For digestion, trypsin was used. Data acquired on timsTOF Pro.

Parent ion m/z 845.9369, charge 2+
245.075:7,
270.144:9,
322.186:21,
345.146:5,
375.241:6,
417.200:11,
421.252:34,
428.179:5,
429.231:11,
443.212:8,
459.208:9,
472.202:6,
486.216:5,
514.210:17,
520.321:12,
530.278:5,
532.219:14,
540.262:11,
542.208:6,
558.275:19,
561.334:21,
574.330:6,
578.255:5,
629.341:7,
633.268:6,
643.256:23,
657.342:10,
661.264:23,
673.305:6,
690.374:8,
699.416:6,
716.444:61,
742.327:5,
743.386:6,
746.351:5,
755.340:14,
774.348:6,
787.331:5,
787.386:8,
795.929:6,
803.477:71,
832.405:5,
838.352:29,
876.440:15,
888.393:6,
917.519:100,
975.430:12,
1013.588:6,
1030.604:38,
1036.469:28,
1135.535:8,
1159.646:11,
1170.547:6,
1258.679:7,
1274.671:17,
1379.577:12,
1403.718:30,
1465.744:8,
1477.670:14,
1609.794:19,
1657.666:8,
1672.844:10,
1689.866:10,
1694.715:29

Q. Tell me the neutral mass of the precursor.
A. M = (m/z − 1.00728) × 2 = 1689.859 Da.

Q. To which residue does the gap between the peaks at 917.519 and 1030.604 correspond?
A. Observed 113.085, residue mass 113.084, matched to leucine or isoleucine (L/I).

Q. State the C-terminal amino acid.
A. Arginine, written R.

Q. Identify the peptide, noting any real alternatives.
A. TSVEDELNSPVVVFR
Probability correct: 99%

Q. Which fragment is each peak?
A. {"322.186": "y2", "421.252": "y3", "520.321": "y4", "716.444": "y6", "803.477": "y7", "917.519": "y8", "1030.604": "y9", "1159.646": "y10", "1274.671": "y11", "1403.718": "y12", "417.200": "b4", "532.219": "b5", "661.264": "b6", "774.348": "b7", "888.393": "b8", "975.430": "b9", "699.416": "y6-17", "1013.588": "y9-17", "743.386": "y13-17^2", "270.144": "b3-18", "514.210": "b5-18", "643.256": "b6-18", "633.268": "a6", "746.351": "a7", "245.075": "internal-ED", "472.202": "internal-DELN"}
Probable second peptide in the scan: TLVDEVC(cam)ADESVLSR, 2+, precursor 846.91. Ions: b4 429.231, b5 558.275, y5 561.334, b6 657.342, y6 690.374, y8 876.440, y9 1036.469, y10 1135.535